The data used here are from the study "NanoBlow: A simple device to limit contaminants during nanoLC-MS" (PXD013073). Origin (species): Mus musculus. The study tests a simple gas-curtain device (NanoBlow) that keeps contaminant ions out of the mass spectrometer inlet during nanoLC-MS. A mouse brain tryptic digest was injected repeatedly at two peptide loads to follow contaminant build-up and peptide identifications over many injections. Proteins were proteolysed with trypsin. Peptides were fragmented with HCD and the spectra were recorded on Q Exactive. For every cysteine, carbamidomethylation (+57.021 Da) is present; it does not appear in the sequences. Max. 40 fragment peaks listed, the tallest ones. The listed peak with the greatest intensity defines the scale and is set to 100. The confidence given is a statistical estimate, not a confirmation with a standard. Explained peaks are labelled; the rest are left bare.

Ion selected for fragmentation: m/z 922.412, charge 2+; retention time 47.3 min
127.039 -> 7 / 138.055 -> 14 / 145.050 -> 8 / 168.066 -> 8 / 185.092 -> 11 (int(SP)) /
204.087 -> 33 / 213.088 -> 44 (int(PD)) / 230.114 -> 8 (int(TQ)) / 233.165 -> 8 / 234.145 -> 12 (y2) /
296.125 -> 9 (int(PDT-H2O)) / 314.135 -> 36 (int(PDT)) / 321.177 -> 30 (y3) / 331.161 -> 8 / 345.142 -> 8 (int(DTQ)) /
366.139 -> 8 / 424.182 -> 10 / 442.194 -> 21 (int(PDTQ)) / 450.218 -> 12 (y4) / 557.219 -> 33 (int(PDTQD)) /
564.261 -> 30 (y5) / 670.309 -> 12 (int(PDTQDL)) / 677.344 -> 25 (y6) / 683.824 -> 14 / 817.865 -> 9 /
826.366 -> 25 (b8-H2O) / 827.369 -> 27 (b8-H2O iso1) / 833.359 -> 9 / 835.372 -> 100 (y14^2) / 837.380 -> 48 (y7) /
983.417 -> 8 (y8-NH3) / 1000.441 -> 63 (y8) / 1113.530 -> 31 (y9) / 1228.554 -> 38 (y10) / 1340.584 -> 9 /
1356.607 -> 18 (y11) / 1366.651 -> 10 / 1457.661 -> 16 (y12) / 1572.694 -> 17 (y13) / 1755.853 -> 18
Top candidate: SSPDTQDLYCLNESSK
Reliability: 99%
PTMs: only the fixed ones
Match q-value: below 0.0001
Protein: BDNF/NT-3 growth factors receptor (Ntrk2, P15209)
Residues: 167-182
Protein's organism: Mus musculus